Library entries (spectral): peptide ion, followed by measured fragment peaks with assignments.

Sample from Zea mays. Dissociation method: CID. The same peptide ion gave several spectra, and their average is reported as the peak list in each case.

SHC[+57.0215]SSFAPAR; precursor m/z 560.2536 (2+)
197.095 3
225.093 13 b2+
276.103 3
288.195 4
298.092 2 int(HC[+57.0215])
326.173 4 y3-NH3+
327.183 3
343.202 8 y3+
356.151 3
357.129 2 a3+
367.114 5 b3-H2O+
381.148 2
385.122 10 b3+
387.127 2
395.694 4
397.215 2 y4-NH3+
414.237 3 y4+
439.160 2
446.223 6
454.140 2 b4-H2O+
472.157 5 b4+
516.730 18 y9++
518.227 2
521.716 2
523.167 3
532.282 2
533.725 3
534.720 3
542.730 6
550.750 13
551.241 7 prec-H2O++
588.300 2
631.345 2
634.288 3
644.270 2
645.321 7
646.324 7
648.335 17 y6+
688.242 4 b6-H2O+
693.337 2
700.327 1
701.337 1
706.247 4 b6+
708.259 2
716.358 5
717.367 8 y7-H2O+
733.307 1
735.366 46 y7+
749.293 2 a7+
760.258 2
777.290 5 b7+
790.380 15
812.313 2
813.312 3
830.350 2
846.398 3
877.388 4 y8-H2O+
878.373 3 y8-NH3+
880.382 2
891.430 8
892.421 3
895.395 100 y8+
917.369 1 a9+
927.368 1 b9-H2O+
933.424 2
934.422 3
945.383 2 b9+
989.444 2
990.454 3
Assignment confidence: 0.99

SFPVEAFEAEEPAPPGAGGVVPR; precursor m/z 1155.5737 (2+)
272.166 23 y2+
371.233 17 y3+
527.322 8 y5+
560.262 11 b5+
584.342 27 y6+
613.289 12 b6-H2O+
631.300 19 b6+
673.308 7 int(PVEAFE)
760.355 12 b7-H2O+
778.365 19 b7+
809.453 13 y9+
873.387 8
889.396 10 b8-H2O+
906.503 100 y10+
907.408 25 b8+
960.433 11 b9-H2O+
977.540 8 y11+
978.444 21 b9+
1003.429 6
1038.510 33 y21++
1074.592 95 y12+
1089.473 8 b10-H2O+
1107.485 21 b10+
1146.553 9 prec-H2O++
1203.633 22 y13+
1218.515 8 b11-H2O+
1236.526 40 b11+
1332.676 10 y14+
1403.711 9 y15+
1404.616 14 b13+
Assignment confidence: 0.99

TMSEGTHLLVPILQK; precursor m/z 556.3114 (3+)
205.096 9 a2+
211.141 10
213.154 10
227.132 12
234.096 13
253.125 7
257.157 7 y2-H2O+
267.126 7
328.142 6
353.610 8
393.172 6
409.208 7 int(GTHL)
419.217 7
429.182 6 b8++
452.282 6 int(PILQ)
453.272 8
458.744 7
460.266 7
467.247 7
480.248 7
481.246 10
484.207 10
484.732 6
493.251 7
510.948 11
515.777 8
523.286 6
535.259 7 b10++
539.249 9
541.248 12
546.848 7
549.319 7
550.633 8 prec-NH3+++
573.250 6
574.785 7 b11-H2O++
579.321 7
580.327 22
581.370 17 y10++
582.298 9
597.286 18
598.389 72 y5+
600.310 11
600.384 10
602.286 6
602.333 7
609.873 13 y11++
621.372 6
622.832 6
625.287 11
642.295 8
642.375 8
645.233 7
648.336 9
658.318 8
665.430 9
674.405 6 y12++
687.906 6
692.405 8
693.404 15
697.451 27 y6+
700.401 8
703.358 12
712.869 6
714.357 7
717.912 88 y13++
718.013 7
718.410 100 y13++ 13C
718.792 8
720.366 18
723.401 11
726.267 8 b7-H2O+
730.372 6
732.390 7
738.370 42
743.366 8
744.381 8
751.403 8
763.362 7
774.328 10
774.422 7 y14-H2O++
775.365 19
783.427 19 y14++
793.469 7
801.354 6
810.426 10
810.532 23 y7+
819.431 22
837.440 29
846.435 7
856.496 7
872.423 6
923.616 8 y8+
924.445 7
943.470 8
943.512 8
973.481 9
1047.566 21
1061.598 7
1161.656 6
1218.737 7 y11+
Assignment confidence: 0.99